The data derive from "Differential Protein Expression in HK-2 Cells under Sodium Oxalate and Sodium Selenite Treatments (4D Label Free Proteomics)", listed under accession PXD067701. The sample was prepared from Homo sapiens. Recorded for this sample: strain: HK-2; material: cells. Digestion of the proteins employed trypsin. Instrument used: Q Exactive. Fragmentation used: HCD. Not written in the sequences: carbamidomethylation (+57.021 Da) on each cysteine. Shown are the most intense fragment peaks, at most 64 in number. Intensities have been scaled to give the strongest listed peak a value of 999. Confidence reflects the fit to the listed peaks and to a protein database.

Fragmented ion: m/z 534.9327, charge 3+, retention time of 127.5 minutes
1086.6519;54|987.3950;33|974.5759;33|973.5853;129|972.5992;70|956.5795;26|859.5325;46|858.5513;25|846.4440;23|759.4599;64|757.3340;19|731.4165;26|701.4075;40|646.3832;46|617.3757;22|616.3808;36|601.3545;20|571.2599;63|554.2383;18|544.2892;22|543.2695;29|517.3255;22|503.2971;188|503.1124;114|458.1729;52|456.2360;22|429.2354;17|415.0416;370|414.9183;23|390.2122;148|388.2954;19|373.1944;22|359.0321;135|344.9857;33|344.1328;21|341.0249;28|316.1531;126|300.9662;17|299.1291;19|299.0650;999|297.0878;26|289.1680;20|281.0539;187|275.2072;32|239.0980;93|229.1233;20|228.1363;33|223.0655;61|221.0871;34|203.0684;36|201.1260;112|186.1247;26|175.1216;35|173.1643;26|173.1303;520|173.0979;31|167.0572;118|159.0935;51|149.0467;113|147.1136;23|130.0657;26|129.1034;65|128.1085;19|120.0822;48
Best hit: DPMNIWDDIITNR 0.90
Modified residues: none
Elemental formula: C69H107N19O23S
Calculated monoisotopic mass: 1601.7508 Da
Intensity explained: 15%
Bonds covered: 10 of 12
Source protein: DNA-dependent protein kinase catalytic subunit (PRKDC, P78527)
Protein positions: 3174-3186
Protein's organism: Homo sapiens
Order not fixed by the main ion series: D1-M3
Fragment matches:
159.0935,immonium W
175.1216,y1
289.1680,y2
344.1328,b3
390.2122,y3
458.1729,b4
503.2971,y4
554.2383,b5-NH3
571.2599,b5
616.3808,y5
731.4165,y6
757.3340,b6
846.4440,y7
987.3950,b8